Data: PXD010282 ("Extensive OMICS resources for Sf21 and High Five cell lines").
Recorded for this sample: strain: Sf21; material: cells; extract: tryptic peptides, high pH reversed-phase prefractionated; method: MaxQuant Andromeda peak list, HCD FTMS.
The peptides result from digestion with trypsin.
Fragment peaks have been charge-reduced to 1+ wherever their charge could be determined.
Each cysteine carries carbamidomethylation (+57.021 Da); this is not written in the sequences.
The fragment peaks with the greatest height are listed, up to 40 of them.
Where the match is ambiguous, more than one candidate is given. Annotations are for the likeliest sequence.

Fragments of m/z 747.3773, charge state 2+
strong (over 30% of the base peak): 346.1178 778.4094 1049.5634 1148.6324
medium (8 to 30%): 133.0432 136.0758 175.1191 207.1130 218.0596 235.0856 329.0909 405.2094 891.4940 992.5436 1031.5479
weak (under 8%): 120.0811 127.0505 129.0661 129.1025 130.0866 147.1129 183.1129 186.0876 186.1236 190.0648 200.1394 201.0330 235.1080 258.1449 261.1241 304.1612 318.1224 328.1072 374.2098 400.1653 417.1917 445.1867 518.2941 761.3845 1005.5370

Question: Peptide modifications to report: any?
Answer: None to report.

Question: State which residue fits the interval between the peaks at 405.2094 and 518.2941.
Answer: gap=113.0847; residue=leucine or isoleucine (L/I); residue mass=113.0841

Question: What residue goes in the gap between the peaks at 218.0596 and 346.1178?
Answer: The interval measures 128.0582 and matches glutamine (Q), residue mass 128.0586.

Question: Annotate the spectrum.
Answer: 175.1191 y1 +R, 304.1612 y2 +E, 405.2094 y3 +T, 518.2941 y4 +L, 778.4094 y6 +PY, 891.4940 y7 +L, 992.5436 y8 +T, 1049.5634 y9 +G, 1148.6324 y10 +V, 218.0596 b2 +CG, 346.1178 b3 +Q, 445.1867 b4 +V, 761.3845 y6-NH3, 1031.5479 y9-H2O, 328.1072 b3-H2O, 329.0909 b3-NH3, 133.0432 a1, 190.0648 a2, 318.1224 a3, 417.1917 a4, 186.0876 int(GQ), 258.1449 int(VGT), 261.1241 int(PY), 374.2098 int(LPY), 136.0758 imm(Y)

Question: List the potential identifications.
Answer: CGQVGTLPYLTER [0.99]

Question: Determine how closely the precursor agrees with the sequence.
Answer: Taking 747.3745 as the calculated m/z, the error equals +3.8 ppm.